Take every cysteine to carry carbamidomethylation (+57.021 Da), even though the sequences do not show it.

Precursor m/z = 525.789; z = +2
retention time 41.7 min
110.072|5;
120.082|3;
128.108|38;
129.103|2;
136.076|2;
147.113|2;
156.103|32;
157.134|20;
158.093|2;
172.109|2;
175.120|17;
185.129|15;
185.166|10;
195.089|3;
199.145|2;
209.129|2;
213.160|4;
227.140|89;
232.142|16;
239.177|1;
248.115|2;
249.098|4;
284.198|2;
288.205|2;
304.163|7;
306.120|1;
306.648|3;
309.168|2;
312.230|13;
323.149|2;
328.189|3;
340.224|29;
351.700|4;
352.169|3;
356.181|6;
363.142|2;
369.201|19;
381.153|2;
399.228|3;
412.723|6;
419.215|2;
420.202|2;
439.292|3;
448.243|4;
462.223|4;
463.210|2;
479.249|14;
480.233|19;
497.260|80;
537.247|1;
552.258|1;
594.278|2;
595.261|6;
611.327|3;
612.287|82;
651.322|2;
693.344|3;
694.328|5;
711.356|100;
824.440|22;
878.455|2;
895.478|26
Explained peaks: 175.120 y_1 +R, 232.142 y_2 +G, 369.201 y_3 +H, 497.260 y_4 +Q, 612.287 y_5 +D, 306.648 y_5 2+, 711.356 y_6 +V, 356.181 y_6 2+, 824.440 y_7 +L, 412.723 y_7 2+, 895.478 y_8 +A, 448.243 y_8 2+, 156.103 b_1 +(+42.01)-I, 227.140 b_2 +A, 340.224 b_3 +L, 439.292 b_4 +V, 158.093 y_1-NH3, 479.249 y_4-H2O, 480.233 y_4-NH3, 594.278 y_5-H2O, 595.261 y_5-NH3, 693.344 y_6-H2O, 694.328 y_6-NH3, 878.455 y_8-NH3, 209.129 b_2-H2O, 128.108 a_1, 199.145 a_2, 312.230 a_3, 157.134 internal-AL-CO, 185.129 internal-AL, 185.166 internal-LV-CO, 195.089 internal-HG, 213.160 internal-LV, 284.198 internal-ALV, 323.149 internal-QHG, 328.189 internal-LVD, 381.153 internal-DQH, 399.228 internal-ALVD, 110.072 Imm-H
Top hit: (+42.01)-IALVDQHGR
Confidence in the match: 0.99
PTMs: acetylation on the N-terminus
Elemental formula: C45H75N15O14
Share of listed intensity explained: 93%
Protein's organism: Homo sapiens
Measured neutral mass: 1049.563 Da
Order not shown by the fragments: none

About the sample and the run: Taxon: Homo sapiens. Enzymatic digestion was performed using trypsin. Dissociation method: HCD.